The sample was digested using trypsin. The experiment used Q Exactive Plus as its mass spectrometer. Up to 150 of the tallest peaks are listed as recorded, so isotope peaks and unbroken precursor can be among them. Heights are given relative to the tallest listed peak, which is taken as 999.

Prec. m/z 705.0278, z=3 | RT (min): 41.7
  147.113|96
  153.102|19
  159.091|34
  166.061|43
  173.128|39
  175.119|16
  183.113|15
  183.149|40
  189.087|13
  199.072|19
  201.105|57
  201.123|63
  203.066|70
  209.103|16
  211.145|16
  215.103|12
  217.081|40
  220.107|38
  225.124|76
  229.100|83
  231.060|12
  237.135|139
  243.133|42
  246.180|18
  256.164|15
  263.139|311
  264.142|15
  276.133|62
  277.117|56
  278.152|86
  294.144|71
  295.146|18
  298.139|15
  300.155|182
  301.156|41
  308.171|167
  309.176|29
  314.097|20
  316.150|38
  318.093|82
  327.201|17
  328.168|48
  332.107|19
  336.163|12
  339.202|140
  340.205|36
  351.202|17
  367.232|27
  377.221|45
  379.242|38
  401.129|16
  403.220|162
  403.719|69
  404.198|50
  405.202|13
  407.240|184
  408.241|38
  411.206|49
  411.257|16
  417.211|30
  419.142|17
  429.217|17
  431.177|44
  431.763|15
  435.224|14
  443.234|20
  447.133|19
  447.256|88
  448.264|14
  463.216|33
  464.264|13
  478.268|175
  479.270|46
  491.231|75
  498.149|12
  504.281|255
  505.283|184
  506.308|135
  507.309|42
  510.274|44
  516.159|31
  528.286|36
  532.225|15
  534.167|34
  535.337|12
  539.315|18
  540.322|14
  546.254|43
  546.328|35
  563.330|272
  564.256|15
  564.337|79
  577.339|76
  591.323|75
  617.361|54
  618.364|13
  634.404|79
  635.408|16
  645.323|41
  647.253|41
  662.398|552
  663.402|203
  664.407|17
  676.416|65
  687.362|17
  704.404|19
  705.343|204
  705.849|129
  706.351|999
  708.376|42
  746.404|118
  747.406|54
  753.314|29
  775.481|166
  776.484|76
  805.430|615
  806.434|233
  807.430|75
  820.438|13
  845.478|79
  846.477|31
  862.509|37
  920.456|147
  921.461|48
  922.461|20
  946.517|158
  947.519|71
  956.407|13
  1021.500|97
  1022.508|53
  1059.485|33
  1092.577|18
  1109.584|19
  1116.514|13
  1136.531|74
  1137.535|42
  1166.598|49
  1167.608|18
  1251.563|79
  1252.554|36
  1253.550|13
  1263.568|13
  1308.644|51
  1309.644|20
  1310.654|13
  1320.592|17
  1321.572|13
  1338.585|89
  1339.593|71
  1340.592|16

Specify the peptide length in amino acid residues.
Residue count: 20.

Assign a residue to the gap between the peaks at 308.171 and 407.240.
The match is valine (V): gap 99.069, residue mass 99.068.

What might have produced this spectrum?
VHAVVGVLSDDTDPMVTVMK
Est. probability: 99%
Close rivals: none in contention

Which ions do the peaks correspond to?
147.113 → y1
278.152 → y2
377.221 → y3
478.268 → y4
577.339 → y5
708.376 → y6
805.430 → y7
403.220 → y7^2+
920.456 → y8
1021.500 → y9
1136.531 → y10
1251.563 → y11
1338.585 → y12
237.135 → b2
308.171 → b3
407.240 → b4
506.308 → b5
563.330 → b6
662.398 → b7
775.481 → b8
862.509 → b9
431.763 → b9^2+
1092.577 → b11
1308.644 → b13
1320.592 → y12-18
1321.572 → y12-17
379.242 → b8-18^2+
535.337 → a6
634.404 → a7
173.128 → LS-28 internal
183.113 → LS-18 internal
189.087 → DT-28 internal
199.072 → DT-18 internal
201.105 → PM-28 internal
201.123 → LS internal
203.066 → SD internal
209.103 → HA internal
217.081 → DT internal
229.100 → PM internal
231.060 → DD internal
256.164 → VVG internal
298.139 → LSD-18 internal
314.097 → DDT-18 internal
316.150 → LSD internal
318.093 → SDD internal
327.201 → AVVG internal
328.168 → PMV internal
332.107 → DDT internal
419.142 → SDDT internal
429.217 → PMVT internal
431.177 → LSDD internal
447.133 → DDTD internal
528.286 → PMVTV internal
309.176 → b3 iso1
403.719 → y7^2+ iso1
408.241 → b4 iso1
479.270 → y4 iso1
507.309 → b5 iso1
564.337 → b6 iso1
635.408 → a7 iso1
663.402 → b7 iso1
664.407 → b7 iso2
776.484 → b8 iso1
806.434 → y7 iso1
807.430 → y7 iso2
921.461 → y8 iso1
922.461 → y8 iso2
1022.508 → y9 iso1
1137.535 → y10 iso1
1309.644 → b13 iso1
1310.654 → b13 iso2
1339.593 → y12 iso1
1340.592 → y12 iso2

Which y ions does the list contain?
y1, y2, y3, y4, y5, y6, y7, y8, y9, y10, y11 and y12.

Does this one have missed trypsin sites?
No site was missed.